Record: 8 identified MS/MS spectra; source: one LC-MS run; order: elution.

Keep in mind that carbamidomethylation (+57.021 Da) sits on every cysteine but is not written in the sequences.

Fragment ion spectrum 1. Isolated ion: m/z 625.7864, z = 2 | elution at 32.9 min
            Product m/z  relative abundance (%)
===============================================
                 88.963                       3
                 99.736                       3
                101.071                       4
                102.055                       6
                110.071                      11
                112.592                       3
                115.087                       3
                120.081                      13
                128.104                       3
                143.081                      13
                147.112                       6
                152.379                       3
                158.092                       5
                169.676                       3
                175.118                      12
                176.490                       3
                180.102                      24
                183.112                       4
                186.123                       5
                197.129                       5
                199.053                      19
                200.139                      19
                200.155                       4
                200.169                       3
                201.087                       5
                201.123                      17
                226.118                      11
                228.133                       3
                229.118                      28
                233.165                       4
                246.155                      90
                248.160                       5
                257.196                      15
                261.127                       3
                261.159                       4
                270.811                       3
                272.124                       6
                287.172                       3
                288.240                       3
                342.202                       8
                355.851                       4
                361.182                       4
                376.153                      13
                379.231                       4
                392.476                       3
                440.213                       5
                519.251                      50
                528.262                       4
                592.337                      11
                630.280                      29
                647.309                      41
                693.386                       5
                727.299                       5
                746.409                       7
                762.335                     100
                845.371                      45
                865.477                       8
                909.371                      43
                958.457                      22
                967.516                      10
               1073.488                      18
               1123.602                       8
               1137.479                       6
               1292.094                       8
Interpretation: LDLM[Oxidation]DQGTDAR 0.99
Chemical formula: C49H83N15O21S
Theoretical neutral mass: 1249.5609 Da
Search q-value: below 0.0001
Fragment assignments:
101.071,Q immonium
158.092,y(1)-NH3
175.118,y(1)
201.123,a(2)
229.118,b(2)
246.155,y(2)
261.127,int. LM[Oxidation]
342.202,b(3)
361.182,y(3)
376.153,int. DLM[Oxidation]
519.251,y(5)
630.280,y(6)-NH3
647.309,y(6)
762.335,y(7)
845.371,y(8)-CH4SO
909.371,y(8)
958.457,y(9)-CH4SO
1073.488,y(10)-CH4SO
1137.479,y(10)

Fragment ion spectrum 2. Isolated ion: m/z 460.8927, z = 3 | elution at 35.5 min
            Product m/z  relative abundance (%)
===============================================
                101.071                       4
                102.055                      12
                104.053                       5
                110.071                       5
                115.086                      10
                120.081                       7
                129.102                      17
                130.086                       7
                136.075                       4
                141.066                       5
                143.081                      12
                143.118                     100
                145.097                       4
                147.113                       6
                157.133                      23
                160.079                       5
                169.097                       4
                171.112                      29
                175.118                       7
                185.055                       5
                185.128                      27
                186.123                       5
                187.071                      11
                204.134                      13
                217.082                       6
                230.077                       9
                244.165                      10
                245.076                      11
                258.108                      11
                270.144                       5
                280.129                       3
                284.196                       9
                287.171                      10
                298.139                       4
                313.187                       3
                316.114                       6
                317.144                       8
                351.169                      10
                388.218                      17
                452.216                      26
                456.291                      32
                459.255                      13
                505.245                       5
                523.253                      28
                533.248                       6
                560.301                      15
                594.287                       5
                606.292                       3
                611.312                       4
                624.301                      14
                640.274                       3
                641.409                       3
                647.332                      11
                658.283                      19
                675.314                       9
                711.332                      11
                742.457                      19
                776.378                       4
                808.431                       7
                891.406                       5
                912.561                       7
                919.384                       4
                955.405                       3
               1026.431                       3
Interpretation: GILAADESTATM[Oxidation]GK 0.99
Chemical formula: C56H97N15O23S
Theoretical neutral mass: 1379.6602 Da
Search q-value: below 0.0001
Organism: Schistosoma mansoni
Fragment assignments:
102.055,E immonium
104.053,M immonium
129.102,y(1)-H2O
130.086,y(1)-NH3
143.118,a(2)
147.113,y(1)
171.112,b(2)
186.123,y(2)-H2O
204.134,y(2)
258.108,int. AAD
284.196,b(3)
287.171,y(3)-CH4SO
316.114,int. ADE
351.169,y(3)
388.218,y(4)-CH4SO
452.216,y(4)
459.255,y(5)-CH4SO
505.245,y(5)-H2O
523.253,y(5)
560.301,y(6)-CH4SO
606.292,y(6)-H2O
624.301,y(6)
647.332,y(7)-CH4SO
711.332,y(7)
776.378,y(8)-CH4SO
891.406,y(9)-CH4SO
955.405,y(9)
1026.431,y(10)

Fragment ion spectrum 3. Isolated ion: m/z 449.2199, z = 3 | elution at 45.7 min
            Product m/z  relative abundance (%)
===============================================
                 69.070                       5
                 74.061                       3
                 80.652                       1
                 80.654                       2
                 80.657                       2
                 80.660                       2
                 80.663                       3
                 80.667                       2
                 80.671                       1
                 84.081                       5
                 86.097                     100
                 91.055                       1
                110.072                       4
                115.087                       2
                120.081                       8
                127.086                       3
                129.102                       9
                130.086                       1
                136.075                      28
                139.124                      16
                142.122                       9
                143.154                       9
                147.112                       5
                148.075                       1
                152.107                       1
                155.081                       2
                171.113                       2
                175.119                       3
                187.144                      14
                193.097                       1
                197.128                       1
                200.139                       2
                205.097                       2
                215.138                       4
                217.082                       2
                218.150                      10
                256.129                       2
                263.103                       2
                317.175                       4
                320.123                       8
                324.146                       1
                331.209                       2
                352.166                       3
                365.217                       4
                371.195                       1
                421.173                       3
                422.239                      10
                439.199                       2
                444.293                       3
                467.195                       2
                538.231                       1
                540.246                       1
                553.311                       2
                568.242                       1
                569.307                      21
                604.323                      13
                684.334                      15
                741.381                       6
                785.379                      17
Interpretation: YGPTWHCIVGR 0.99
Chemical formula: C61H88N18O15S
Theoretical neutral mass: 1344.6397 Da
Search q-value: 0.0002
Organism: Schistosoma mansoni
Fragment assignments:
74.061,T immonium
86.097,L/I immonium
110.072,H immonium
127.086,int. GP-CO
136.075,Y immonium
155.081,int. GP
175.119,y(1)
193.097,a(2)
256.129,int. GPT
324.146,int. WH
331.209,y(3)
371.195,y(6)^2+
444.293,y(4)
604.323,y(5)
741.381,y(6)

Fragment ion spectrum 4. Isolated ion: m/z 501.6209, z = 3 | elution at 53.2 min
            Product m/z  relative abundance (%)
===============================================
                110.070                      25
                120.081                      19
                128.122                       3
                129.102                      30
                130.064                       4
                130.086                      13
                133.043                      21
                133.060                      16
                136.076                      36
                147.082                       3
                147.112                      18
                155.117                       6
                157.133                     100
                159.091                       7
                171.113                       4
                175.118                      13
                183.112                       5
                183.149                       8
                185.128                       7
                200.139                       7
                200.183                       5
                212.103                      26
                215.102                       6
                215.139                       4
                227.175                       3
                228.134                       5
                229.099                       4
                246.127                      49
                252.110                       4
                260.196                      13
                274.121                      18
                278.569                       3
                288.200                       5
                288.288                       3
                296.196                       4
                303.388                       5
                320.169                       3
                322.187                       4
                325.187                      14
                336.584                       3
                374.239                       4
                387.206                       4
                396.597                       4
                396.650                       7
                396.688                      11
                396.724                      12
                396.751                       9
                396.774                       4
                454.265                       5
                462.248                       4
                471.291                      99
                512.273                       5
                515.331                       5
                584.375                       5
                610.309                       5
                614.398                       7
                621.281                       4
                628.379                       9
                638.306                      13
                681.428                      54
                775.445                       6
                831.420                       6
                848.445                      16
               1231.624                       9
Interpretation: AICILNHPIPNIK 0.99
Chemical formula: C68H115N19O17S
Theoretical neutral mass: 1501.8439 Da
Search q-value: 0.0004
Organism: Schistosoma mansoni
Fragment assignments:
110.070,H immonium
129.102,y(1)-H2O
130.086,y(1)-NH3
133.043,C(cam) immonium
147.112,y(1)
157.133,a(2)
185.128,b(2)
200.139,int. LN-CO
212.103,int. PN
227.175,int. IL
228.134,int. LN
246.127,int. IC-CO
252.110,int. NH
260.196,y(2)
274.121,int. IC
325.187,int. IPN
374.239,y(3)
387.206,int. ICI
454.265,y(4)-NH3
462.248,int. LNHP
471.291,y(4)
584.375,y(5)
681.428,y(6)

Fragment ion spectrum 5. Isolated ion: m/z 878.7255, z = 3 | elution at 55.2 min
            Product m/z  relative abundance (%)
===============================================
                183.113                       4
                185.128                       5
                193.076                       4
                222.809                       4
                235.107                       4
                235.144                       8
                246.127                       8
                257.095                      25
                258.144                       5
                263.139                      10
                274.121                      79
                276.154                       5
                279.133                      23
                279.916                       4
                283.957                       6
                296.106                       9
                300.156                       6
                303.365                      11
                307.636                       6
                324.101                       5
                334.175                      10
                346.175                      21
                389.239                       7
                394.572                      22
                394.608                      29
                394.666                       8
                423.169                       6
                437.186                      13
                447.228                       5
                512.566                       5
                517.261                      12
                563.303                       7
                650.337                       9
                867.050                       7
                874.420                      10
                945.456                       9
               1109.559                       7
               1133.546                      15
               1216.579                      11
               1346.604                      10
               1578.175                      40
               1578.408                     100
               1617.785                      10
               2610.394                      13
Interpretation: LCYVALDFDQEM[Oxidation]STASHSSSLEK 0.90
Chemical formula: C111H172N28O42S2
Theoretical neutral mass: 2633.1625 Da
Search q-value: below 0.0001
Fragment assignments:
246.127,a(2)
258.144,y(2)-H2O
274.121,b(2)
276.154,y(2)
300.156,int. ALD
334.175,int. YVA
389.239,y(3)
423.169,int. CYV
437.186,b(3)
563.303,y(5)
650.337,y(6)
874.420,y(8)
945.456,y(9)
1133.546,y(11)
1216.579,y(12)-CH4SO

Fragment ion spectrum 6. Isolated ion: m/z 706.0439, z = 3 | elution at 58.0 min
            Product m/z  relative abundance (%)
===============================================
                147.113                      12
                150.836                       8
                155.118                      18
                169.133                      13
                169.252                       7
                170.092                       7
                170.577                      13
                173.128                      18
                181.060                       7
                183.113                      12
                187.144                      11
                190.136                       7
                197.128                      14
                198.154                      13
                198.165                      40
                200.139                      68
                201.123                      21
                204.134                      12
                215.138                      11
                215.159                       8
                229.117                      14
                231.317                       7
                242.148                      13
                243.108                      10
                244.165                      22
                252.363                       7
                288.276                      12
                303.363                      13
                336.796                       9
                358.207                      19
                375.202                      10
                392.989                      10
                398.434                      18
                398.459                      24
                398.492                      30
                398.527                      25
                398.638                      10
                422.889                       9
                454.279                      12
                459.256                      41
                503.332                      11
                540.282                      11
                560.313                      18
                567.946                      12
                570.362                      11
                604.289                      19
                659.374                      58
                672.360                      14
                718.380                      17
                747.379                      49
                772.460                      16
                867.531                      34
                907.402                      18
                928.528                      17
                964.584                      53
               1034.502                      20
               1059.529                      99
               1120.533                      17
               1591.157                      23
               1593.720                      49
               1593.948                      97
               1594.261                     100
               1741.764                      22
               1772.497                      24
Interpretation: LTSSTNIQIVGDDLTVTNPK 0.90
Chemical formula: C90H154N24O34
Theoretical neutral mass: 2115.1059 Da
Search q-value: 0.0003
Fragment assignments:
147.113,y(1)
187.144,a(2)
197.128,b(2)-H2O
215.138,b(2)
244.165,y(2)
358.207,y(3)
459.256,y(4)
604.289,b(6)
659.374,y(6)
772.460,y(7)
1059.529,y(10)

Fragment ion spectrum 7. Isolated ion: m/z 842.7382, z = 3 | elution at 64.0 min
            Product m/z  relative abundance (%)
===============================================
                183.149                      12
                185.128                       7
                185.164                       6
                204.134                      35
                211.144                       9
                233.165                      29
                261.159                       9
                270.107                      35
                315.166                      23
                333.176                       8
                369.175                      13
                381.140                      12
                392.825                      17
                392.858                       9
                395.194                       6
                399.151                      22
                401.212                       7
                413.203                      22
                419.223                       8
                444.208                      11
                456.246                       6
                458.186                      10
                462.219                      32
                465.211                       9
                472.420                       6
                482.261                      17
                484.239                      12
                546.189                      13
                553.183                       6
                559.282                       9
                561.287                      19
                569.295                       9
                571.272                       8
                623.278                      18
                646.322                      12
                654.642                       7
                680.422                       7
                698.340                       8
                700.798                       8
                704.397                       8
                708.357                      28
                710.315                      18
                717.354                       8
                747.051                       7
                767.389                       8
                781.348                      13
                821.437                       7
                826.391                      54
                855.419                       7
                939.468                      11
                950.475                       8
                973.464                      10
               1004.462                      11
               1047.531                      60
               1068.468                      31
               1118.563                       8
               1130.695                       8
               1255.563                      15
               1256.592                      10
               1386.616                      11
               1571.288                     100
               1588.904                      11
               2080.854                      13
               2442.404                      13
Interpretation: IFPAAELSEQISTAGTEASGTGNM[Oxidation]K 0.90
Chemical formula: C106H172N28O41S
Theoretical neutral mass: 2525.1955 Da
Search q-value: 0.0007
Organism: Schistosoma mansoni
Fragment assignments:
233.165,a(2)
261.159,b(2)
401.212,y(4)-CH4SO
465.211,y(4)
559.282,y(6)-CH4SO
623.278,y(6)
710.315,y(7)
717.354,y(8)-CH4SO
781.348,y(8)
1004.462,y(11)-CH4SO
1068.468,y(11)
Likely interfering peptide: IVENDIITVPLSDAPESTTIQGSK (3+, m/z 843.11): y(4) 419.223, b(4) 456.246, b(5) 571.272, y(8) 821.437, y(9) 950.475, y(10) 1047.531, y(11) 1118.563

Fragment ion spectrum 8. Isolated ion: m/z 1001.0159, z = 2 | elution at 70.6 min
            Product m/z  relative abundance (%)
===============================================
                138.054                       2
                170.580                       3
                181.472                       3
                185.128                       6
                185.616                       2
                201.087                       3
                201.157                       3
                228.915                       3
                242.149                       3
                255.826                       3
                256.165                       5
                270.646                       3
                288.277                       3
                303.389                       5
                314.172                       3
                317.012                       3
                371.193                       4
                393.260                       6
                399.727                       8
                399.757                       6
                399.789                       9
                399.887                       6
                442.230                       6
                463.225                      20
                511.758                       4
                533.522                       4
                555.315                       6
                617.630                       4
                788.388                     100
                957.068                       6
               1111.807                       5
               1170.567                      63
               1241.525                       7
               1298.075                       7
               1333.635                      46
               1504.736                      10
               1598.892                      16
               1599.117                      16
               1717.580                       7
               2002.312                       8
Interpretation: AIAELGIYPAVDPLDSNSR 0.90
Chemical formula: C88H141N23O30
Theoretical neutral mass: 2000.0215 Da
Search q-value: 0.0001
Organism: Schistosoma mansoni
Fragment assignments:
185.128,b(2)
201.087,int. AE
256.165,b(3)
314.172,int. IAE
371.193,int. AELG
463.225,y(4)
555.315,b(6)
788.388,y(7)
1170.567,y(11)
1333.635,y(12)

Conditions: The sample was sourced from Schistosoma mansoni. Sample details: material: esophageal fragment of adult worm; time: adult, 45 days after mouse infection. Proteins were proteolysed with trypsin. The experiment used Q Exactive HF as its mass spectrometer.